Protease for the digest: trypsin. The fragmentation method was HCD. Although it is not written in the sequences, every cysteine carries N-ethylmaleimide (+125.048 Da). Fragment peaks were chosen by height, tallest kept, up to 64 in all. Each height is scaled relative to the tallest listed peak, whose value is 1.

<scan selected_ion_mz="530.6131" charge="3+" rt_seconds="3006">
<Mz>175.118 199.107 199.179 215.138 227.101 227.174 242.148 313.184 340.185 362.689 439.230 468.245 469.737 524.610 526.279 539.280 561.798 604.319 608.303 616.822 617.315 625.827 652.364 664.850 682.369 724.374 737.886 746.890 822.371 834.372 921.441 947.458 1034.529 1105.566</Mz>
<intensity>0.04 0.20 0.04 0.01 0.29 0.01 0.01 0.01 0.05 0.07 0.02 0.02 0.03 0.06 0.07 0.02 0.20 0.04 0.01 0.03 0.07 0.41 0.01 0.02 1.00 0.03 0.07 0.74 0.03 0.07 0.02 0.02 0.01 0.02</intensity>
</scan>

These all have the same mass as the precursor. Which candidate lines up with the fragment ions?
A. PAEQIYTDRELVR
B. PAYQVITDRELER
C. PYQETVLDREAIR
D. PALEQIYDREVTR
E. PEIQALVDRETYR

Candidate E.

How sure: high, 99%
Annotated peaks:
- 682.369: y11^2
- 746.890: y12^2
- 625.827: y10^2
- 227.101: b2
- 199.107: a2
- 561.798: y9^2
- 362.689: y5^2
- 526.279: y8^2
- 737.886: y12-H2O^2
- 617.315: y10-NH3^2
- 524.610: precursor-H2O^3
- 340.185: b3
- 175.118: y1
- 469.737: y7^2
- 616.822: y10-H2O^2
- 724.374: y5
- 822.371: y6-NH3
- 921.441: y7-NH3
- 439.230: y3
- 468.245: b4
- 1105.566: y9-NH3
- 539.280: b5
- 242.148: int(IQ)
- 313.184: int(IQA)
- 652.364: b6
- 1034.529: y8-NH3